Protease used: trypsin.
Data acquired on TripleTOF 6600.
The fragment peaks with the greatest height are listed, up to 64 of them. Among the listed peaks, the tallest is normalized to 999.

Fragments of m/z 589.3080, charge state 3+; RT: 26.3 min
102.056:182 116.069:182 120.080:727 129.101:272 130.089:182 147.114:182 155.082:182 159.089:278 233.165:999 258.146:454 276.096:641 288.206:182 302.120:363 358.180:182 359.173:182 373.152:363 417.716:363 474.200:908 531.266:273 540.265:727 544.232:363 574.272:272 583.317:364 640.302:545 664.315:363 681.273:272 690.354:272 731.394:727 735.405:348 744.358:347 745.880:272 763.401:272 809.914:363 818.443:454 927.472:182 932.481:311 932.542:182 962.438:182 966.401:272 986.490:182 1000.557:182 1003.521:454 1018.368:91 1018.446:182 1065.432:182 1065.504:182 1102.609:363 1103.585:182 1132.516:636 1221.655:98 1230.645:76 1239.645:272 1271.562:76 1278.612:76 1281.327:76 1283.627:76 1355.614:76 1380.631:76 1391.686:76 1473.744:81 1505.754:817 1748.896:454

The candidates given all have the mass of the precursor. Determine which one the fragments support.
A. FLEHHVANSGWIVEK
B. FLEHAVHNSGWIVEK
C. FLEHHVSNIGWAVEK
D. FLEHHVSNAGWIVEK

Answer A: FLEHHVANSGWIVEK.

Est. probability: 99%
Marked peaks: immonium E at 102.056; immonium F at 120.080; y(1)-H2O at 129.101; y(1) at 147.114; immonium W at 159.089; a(2) at 233.165; y(2)-H2O at 258.146; b(7)^2+ at 417.716; b(5) at 664.315; b(13)^2+ at 745.880; b(6) at 763.401; y(14)^2+ at 809.914; y(7) at 818.443; y(8) at 932.481; y(9)-NH3 at 986.490; y(9) at 1003.521; y(10) at 1102.609; y(11)-H2O at 1221.655; y(11) at 1239.645; b(11) at 1278.612; b(12) at 1391.686; b(13)-NH3 at 1473.744; y(13) at 1505.754